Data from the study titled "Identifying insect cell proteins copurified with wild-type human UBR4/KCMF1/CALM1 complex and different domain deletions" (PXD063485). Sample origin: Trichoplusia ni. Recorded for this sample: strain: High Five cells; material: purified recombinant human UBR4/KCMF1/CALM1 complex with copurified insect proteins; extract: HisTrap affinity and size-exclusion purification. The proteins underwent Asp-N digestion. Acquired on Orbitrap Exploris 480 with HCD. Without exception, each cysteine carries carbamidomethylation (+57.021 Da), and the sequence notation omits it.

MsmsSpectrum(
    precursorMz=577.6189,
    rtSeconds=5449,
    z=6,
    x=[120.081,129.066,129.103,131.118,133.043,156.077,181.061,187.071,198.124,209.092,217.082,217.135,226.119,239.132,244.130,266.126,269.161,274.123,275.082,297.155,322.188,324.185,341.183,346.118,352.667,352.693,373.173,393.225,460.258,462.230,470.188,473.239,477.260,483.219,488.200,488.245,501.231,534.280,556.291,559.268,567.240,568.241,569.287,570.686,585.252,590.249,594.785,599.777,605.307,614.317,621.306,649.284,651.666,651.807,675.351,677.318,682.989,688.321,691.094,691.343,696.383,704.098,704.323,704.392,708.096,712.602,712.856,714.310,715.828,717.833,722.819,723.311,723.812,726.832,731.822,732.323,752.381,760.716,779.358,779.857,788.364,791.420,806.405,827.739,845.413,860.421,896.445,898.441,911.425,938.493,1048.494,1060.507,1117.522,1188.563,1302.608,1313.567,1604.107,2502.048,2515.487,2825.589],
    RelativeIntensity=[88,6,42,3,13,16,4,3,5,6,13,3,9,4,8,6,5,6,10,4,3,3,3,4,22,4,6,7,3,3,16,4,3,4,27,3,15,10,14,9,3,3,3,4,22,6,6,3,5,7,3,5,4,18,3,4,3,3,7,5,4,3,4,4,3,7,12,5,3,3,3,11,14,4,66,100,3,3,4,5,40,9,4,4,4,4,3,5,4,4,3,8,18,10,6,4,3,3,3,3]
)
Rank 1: DKAGEISEDVHEKASGFGHAIKDTFSGIGHALH (confidence 0.90)
Mods: none | Formula: C151H230N44O50 | Theoretical neutral mass: 3459.6807 Da | Precursor error: -3.2 ppm | Share of listed intensity explained: 23% | Bonds covered: 13 of 32 | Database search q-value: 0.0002 | Neutral mass: 3459.670 Da | Order taken from the database: D1-K2, A3-E5, S7-V10, E12-T24, H30-A31
Fragment annotation: 120.081 (immonium F) | 156.077 (y1) | 226.119 (b2-H2O) | 239.132 (y4(2+)) | 244.130 (b2) | 266.126 (int GHA) | 269.161 (y2) | 297.155 (b3-H2O) | 322.188 (y3-H2O) | 324.185 (y6(2+)) | 352.693 (y7(2+)) | 473.239 (a5) | 477.260 (y4) | 483.219 (b5-H2O) | 501.231 (b5) | 534.280 (y5) | 614.317 (b6) | 704.392 (y7) | 760.716 (y22(3+)) | 791.420 (y8) | 806.405 (y23(3+)) | 938.493 (y9)